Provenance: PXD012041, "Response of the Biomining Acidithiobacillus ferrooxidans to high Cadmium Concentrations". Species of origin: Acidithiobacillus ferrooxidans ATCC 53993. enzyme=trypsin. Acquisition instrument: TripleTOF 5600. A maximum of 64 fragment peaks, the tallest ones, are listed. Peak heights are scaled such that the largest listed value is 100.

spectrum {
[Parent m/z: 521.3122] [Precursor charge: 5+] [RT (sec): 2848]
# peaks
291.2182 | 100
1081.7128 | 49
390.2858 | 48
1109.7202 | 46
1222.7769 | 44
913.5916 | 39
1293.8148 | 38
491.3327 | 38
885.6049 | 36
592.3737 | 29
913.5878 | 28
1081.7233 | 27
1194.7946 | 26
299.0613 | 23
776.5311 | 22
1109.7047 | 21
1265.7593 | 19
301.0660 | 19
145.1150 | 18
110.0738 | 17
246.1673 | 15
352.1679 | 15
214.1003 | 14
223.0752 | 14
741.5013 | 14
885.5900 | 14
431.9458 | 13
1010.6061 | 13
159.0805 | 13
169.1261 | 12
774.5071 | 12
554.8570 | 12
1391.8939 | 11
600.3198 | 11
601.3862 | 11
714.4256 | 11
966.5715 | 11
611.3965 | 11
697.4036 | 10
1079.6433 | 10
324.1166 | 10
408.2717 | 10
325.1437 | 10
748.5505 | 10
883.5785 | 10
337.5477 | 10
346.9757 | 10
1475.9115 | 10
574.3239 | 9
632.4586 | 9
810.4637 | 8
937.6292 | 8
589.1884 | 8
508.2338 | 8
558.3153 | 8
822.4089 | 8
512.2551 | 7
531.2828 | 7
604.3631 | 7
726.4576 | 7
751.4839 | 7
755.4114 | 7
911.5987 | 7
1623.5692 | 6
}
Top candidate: (itraq4)-SK(itraq4)K(itraq4)HPVIAVTGSSGAGTTTVK(itraq4)
Confidence in the match: 99%
PTMs: an iTRAQ 4-plex tag on the N-terminus, an iTRAQ 4-plex tag on K2, an iTRAQ 4-plex tag on K3 and an iTRAQ 4-plex tag on K21 | Elemental formula: C103[13C]12H200N30[15N]4O33 | Theoretical neutral mass: 2601.5301 Da | Error: -2.1 ppm | Matched intensity: 51% | Cleavages seen: 10 of 20 | Measured neutral mass: 2601.525 Da
Ion assignments: 291.2182 [y1], 390.2858 [y2], 491.3327 [y3], 246.1673 [y3²⁺], 592.3737 [y4], 776.5311 [b3], 913.5916 [b4], 337.5477 [b5³⁺], 1109.7202 [b6], 1222.7769 [b7], 408.2717 [b7³⁺], 1293.8148 [b8], 431.9458 [b8³⁺], 1475.9115 [b10-H2O], 748.5505 [a3], 885.5900 [a4], 1081.7128 [a6], 1194.7946 [a7], 110.0738 [Imm-H]